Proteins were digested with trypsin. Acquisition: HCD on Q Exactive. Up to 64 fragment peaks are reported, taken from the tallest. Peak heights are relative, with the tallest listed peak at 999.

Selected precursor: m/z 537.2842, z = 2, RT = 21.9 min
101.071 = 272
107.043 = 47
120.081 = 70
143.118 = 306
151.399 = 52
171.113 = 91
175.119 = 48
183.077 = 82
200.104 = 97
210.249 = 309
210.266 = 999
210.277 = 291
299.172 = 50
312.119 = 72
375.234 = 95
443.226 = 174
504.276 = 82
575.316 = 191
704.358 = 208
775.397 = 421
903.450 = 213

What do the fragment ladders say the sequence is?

The precursor has m/z 537.2842 and charge 2+, which gives a neutral mass of 1072.554 Da.

Reading from the C-terminal end, the y series starts at water plus a proton (19.018):
y1 175.119: +156.101 = R
y3 375.234: +200.115 = a gap that could be L/I + S, or T + V
y4 504.276: +129.042 = E
y5 575.316: +71.040 = A
y6 704.358: +129.042 = E
y7 775.397: +71.039 = A
y8 903.450: +128.053 = Q
Between the last y ion and the whole peptide (MH+): 170.11 = a gap that could be A + V, or G + L/I

Series: b; read from: N-terminus; start: a proton (1.007):
b2 171.113: +170.106 = a gap that could be A + V, or G + L/I
b3 299.172: +128.059 = Q

Sequence with mass gaps: [170.106]QAEAE[200.115]R.

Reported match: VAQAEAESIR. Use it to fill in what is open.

170.106 Da is VA, whose residues add up to 170.106.
200.115 Da is SI, whose residues add up to 200.116.
Calculated mass 1072.551 Da; observed 1072.554 Da.

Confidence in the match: confident, 99%
Annotated peaks: imm. Q 101.071, a_2 143.118, b_2 171.113, y_1 175.119, AQ internal 200.104, b_3 299.172, y_3 375.234, y_8-H2O(2+) 443.226, y_4 504.276, y_5 575.316, y_6 704.358, y_7 775.397, y_8 903.450